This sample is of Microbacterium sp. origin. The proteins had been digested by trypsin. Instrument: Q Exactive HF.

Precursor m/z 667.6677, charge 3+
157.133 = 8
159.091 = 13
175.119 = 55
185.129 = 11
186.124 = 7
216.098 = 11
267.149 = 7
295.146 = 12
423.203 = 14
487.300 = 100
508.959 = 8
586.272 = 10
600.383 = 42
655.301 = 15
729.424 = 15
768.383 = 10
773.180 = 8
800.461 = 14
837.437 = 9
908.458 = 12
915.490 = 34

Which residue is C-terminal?
R = arginine.

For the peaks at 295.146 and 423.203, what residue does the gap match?
The residue matching the gap of 128.057 is glutamine (Q), residue mass 128.059.

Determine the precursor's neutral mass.
Result 1999.981 Da; calc: (m/z − 1.00728) × 3.

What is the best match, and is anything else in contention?
- FFQYWTNVDAELGAALR (very high, 99%)

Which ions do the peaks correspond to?
157.133 int AL-CO, 159.091 imm. W, 175.119 y1, 185.129 int AL, 216.098 int TN, 267.149 a2, 295.146 b2, 423.203 b3, 487.300 y5, 586.272 b4, 600.383 y6, 729.424 y7, 800.461 y8, 915.490 y9

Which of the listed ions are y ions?
y1, y5, y6, y7, y8 and y9.

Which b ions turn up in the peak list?
b2, b3 and b4.

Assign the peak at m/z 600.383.
That peak, m/z 600.383, is y6: the last 6 residues (LGAALR), charge 1+.